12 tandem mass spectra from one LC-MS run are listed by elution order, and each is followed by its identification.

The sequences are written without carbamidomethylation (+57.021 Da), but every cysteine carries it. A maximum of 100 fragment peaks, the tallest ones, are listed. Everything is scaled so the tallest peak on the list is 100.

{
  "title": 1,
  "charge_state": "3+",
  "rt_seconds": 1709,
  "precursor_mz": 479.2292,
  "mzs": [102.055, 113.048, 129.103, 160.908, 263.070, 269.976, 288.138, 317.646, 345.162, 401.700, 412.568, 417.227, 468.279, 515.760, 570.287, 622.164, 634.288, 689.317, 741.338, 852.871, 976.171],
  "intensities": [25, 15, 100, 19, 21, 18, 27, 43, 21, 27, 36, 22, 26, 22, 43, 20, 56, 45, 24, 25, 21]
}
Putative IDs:
  SHHNVGGLPENM[Oxidation]K	90%
Assignments: 102.055 -> E immonium | 129.103 -> y1-H2O | 288.138 -> b5 2+ | 317.646 -> y5 2+ | 345.162 -> b7 2+ | 401.700 -> b8 2+ | 570.287 -> y5-CH4SO | 634.288 -> y5 | 689.317 -> b7

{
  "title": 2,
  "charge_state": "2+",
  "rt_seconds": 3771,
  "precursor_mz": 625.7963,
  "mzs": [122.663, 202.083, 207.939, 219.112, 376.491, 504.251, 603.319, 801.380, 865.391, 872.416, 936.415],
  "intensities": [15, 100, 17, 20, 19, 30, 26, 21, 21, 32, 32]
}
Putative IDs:
  SNIADM[Oxidation]VNTGGR	90%
Assignments: 202.083 -> b2 | 504.251 -> y5 | 603.319 -> y6 | 801.380 -> y8-CH4SO | 865.391 -> y8 | 872.416 -> y9-CH4SO | 936.415 -> y9

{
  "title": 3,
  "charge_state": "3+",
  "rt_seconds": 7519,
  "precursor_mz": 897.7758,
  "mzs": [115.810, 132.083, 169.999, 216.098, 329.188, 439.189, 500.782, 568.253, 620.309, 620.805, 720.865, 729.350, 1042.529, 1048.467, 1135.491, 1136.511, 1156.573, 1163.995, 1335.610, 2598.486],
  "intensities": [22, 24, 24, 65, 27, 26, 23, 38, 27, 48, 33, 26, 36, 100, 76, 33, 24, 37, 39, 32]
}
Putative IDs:
  TNLVGHTGYVNTVTVSPDGSLCASGGK	90%
Assignments: 216.098 -> b2 | 329.188 -> b3 | 568.253 -> y12 2+ | 620.309 -> b12-H2O 2+ | 620.805 -> b12-NH3 2+ | 720.865 -> b14-NH3 2+ | 1042.529 -> b10 | 1048.467 -> y11 | 1135.491 -> y12 | 1156.573 -> b11 | 1335.610 -> y14

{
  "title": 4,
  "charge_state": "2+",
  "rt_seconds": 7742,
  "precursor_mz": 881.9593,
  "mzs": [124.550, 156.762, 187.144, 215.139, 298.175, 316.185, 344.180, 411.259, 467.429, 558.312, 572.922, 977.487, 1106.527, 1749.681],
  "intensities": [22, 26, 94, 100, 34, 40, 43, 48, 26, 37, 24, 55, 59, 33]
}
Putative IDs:
  TITLEVESSDSIQNVK	90%
Assignments: 187.144 -> a2 | 215.139 -> b2 | 298.175 -> b3-H2O | 316.185 -> b3 | 344.180 -> internal TLE | 411.259 -> b4-H2O | 558.312 -> b5 | 977.487 -> y9 | 1106.527 -> y10

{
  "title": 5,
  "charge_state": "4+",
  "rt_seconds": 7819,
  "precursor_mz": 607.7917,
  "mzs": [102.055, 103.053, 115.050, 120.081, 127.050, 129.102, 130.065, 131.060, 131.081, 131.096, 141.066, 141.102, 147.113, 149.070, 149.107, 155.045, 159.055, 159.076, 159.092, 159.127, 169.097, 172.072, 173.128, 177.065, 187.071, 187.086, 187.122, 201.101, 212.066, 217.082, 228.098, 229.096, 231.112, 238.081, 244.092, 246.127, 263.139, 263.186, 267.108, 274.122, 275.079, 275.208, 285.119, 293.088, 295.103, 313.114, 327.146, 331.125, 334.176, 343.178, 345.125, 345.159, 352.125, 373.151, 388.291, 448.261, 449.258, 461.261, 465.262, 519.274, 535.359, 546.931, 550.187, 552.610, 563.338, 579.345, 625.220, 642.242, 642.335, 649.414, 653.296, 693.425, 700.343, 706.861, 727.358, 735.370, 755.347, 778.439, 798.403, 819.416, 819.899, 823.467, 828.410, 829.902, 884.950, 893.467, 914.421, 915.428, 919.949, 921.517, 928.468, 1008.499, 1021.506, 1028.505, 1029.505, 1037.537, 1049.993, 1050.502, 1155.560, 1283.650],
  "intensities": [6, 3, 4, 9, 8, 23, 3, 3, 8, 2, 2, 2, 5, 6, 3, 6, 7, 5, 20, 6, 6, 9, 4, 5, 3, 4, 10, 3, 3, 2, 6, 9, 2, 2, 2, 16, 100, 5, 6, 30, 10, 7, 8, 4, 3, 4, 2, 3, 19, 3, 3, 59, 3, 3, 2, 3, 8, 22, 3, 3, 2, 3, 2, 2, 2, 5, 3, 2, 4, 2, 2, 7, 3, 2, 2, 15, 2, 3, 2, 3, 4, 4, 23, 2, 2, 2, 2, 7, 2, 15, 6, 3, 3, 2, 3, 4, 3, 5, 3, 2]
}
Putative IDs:
  GNGTGGESIWGEKFDDENFIKK	99%
Assignments: 102.055 -> E immonium | 120.081 -> F immonium | 129.102 -> y1-H2O | 147.113 -> y1 | 155.045 -> b2-NH3 | 159.092 -> W immonium | 172.072 -> b2 | 201.101 -> a3 | 212.066 -> b3-NH3 | 229.096 -> b3 | 244.092 -> internal GGE | 275.208 -> y2 | 313.114 -> b4-NH3 | 331.125 -> internal GGES | 373.151 -> internal WGE | 388.291 -> y3 | 535.359 -> y4 | 552.610 -> y13 3+ | 642.242 -> b8-H2O | 642.335 -> y10 2+ | 649.414 -> y5 | 700.343 -> y18 3+ | 706.861 -> y11 2+ | 735.370 -> y12 2+ | 778.439 -> y6 | 819.416 -> y13-H2O 2+ | 819.899 -> y13-NH3 2+ | 828.410 -> y13 2+ | 884.950 -> y14 2+ | 893.467 -> y7 | 919.949 -> y15-NH3 2+ | 928.468 -> y15 2+ | 1008.499 -> y8 | 1021.506 -> y17 2+ | 1049.993 -> y18 2+ | 1050.502 -> y18 2+ isotope | 1155.560 -> y9 | 1283.650 -> y10

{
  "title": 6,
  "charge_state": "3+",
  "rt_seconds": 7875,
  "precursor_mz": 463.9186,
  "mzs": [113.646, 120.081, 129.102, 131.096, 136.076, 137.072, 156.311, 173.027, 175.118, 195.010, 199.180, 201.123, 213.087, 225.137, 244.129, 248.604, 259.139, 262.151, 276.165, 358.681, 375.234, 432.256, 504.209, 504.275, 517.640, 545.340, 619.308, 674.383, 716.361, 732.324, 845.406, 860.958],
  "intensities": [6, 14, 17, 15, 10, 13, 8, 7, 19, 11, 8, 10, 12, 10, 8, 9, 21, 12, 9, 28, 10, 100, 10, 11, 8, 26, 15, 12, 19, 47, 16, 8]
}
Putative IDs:
  KDEMIDIIGVTR	99%
Assignments: 175.118 -> y1 | 201.123 -> internal VT | 244.129 -> b2 | 259.139 -> y2-NH3 | 276.165 -> y2 | 375.234 -> y3 | 432.256 -> y4 | 504.209 -> b4 | 545.340 -> y5 | 732.324 -> b6 | 845.406 -> b7

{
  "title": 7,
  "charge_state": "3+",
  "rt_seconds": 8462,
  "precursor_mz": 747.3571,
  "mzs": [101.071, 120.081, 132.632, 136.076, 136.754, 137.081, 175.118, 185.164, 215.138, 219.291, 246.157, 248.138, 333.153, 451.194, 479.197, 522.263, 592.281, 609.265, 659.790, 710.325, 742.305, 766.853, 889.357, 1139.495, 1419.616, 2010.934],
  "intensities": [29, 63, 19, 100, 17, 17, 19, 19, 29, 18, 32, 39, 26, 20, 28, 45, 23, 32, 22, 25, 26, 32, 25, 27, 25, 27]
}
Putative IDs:
  QFGYIVLTTSAGIM[Oxidation]DHDEAR	90%
Assignments: 101.071 -> a1 | 120.081 -> F immonium | 136.076 -> Y immonium | 137.081 -> Y immonium isotope | 175.118 -> y1 | 215.138 -> internal LT | 246.157 -> y2 | 248.138 -> a2 | 333.153 -> b3 | 479.197 -> b4-NH3 | 592.281 -> b5-NH3 | 609.265 -> y11 2+ | 659.790 -> y12 2+ | 710.325 -> y13 2+ | 742.305 -> y6 | 766.853 -> y14 2+ | 889.357 -> y7 | 1419.616 -> y13

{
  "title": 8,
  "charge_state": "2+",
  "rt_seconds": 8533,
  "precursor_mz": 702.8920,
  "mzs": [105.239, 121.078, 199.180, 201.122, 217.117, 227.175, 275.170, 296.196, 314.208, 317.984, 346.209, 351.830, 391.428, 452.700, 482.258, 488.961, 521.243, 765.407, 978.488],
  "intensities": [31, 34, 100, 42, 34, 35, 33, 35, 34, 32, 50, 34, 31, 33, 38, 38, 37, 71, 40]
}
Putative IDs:
  LISLDM[Oxidation]GSLIAGAK	90%
Assignments: 199.180 -> a2 | 201.122 -> y2-NH3 | 227.175 -> b2 | 275.170 -> y3 | 296.196 -> b3-H2O | 314.208 -> b3 | 346.209 -> y4 | 978.488 -> y10

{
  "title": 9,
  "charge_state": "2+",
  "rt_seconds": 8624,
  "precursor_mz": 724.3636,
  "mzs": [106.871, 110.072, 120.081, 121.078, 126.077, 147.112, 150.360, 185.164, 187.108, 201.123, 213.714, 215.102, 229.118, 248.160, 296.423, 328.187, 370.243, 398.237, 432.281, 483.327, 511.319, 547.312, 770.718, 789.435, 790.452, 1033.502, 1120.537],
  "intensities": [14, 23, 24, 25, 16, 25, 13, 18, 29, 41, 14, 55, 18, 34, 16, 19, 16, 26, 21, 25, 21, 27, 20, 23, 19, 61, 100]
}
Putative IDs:
  VDLSDEELDALTK	99%
Assignments: 147.112 -> y1 | 187.108 -> a2 | 201.123 -> internal LS | 215.102 -> b2 | 229.118 -> internal DL | 248.160 -> y2 | 328.187 -> b3 | 432.281 -> y4 | 547.312 -> y5 | 789.435 -> y7 | 1033.502 -> y9 | 1120.537 -> y10

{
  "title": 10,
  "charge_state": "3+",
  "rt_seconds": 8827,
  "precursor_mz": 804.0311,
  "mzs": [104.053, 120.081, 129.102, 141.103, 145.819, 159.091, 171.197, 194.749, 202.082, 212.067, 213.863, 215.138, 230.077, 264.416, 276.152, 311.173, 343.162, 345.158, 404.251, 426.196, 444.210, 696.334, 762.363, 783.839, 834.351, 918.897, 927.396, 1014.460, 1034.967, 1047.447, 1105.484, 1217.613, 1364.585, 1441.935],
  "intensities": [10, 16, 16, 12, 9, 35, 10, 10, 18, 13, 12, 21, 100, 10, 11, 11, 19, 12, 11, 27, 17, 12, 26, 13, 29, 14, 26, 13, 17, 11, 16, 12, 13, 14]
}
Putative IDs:
  DNLTLWTSDMQDEVGADDKEK	99%
Assignments: 104.053 -> M immonium | 129.102 -> y1-H2O | 159.091 -> W immonium | 202.082 -> a2 | 212.067 -> b2-H2O | 215.138 -> internal LT | 230.077 -> b2 | 276.152 -> y2 | 343.162 -> b3 | 404.251 -> y3 | 426.196 -> b4-H2O | 444.210 -> b4 | 762.363 -> y7 | 783.839 -> y14 2+ | 834.351 -> y15 2+ | 918.897 -> y16-NH3 2+ | 927.396 -> y16 2+ | 1105.484 -> y10 | 1364.585 -> y12

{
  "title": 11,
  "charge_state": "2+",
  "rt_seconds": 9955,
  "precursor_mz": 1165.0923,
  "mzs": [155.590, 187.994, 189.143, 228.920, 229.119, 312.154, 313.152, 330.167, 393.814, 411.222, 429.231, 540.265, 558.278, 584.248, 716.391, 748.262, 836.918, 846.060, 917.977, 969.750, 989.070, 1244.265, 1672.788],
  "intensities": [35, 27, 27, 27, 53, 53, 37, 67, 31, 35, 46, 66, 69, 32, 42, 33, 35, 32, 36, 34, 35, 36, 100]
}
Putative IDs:
  ETVVEVPNTTWEDIGGLENVK	90%
Assignments: 229.119 -> internal VE | 312.154 -> b3-H2O | 313.152 -> internal PNT | 330.167 -> b3 | 411.222 -> b4-H2O | 429.231 -> b4 | 540.265 -> b5-H2O | 558.278 -> b5 | 716.391 -> y7 | 836.918 -> y15 2+ | 1672.788 -> y15

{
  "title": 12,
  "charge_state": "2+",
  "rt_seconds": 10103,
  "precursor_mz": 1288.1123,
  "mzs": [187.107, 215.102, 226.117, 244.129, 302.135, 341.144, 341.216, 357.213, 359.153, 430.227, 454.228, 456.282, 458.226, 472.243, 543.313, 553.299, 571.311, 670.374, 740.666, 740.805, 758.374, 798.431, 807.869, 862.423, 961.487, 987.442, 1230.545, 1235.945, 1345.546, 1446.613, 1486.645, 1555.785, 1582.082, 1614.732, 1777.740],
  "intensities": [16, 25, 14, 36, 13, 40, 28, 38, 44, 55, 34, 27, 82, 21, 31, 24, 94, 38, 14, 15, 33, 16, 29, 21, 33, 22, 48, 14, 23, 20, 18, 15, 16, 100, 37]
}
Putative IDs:
  DVSGVLVQYPATDGSVNDYSDFVK	99%
Assignments: 187.107 -> a2 | 215.102 -> b2 | 226.117 -> internal VSG-H2O | 244.129 -> internal VSG | 302.135 -> b3 | 341.144 -> b4-H2O | 341.216 -> internal LVQ | 357.213 -> internal SGVL | 359.153 -> b4 | 430.227 -> a5 | 458.226 -> b5 | 543.313 -> a6 | 553.299 -> b6-H2O | 571.311 -> b6 | 670.374 -> b7 | 758.374 -> y6 | 798.431 -> b8 | 807.869 -> y15 2+ | 961.487 -> b9 | 987.442 -> y8 | 1230.545 -> y11 | 1446.613 -> y13 | 1614.732 -> y15

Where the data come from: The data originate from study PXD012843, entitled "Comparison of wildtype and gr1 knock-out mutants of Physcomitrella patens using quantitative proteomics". Sample organism: Physcomitrium patens. Sample details: material: protonema; treatment: high light; time: 1 h; mixed genotypes: wild type background (plastid roGFP2 sensor line) and gr1 knockout. The digest was prepared with trypsin. The measurements used Q Exactive as the mass spectrometer and HCD for fragmentation.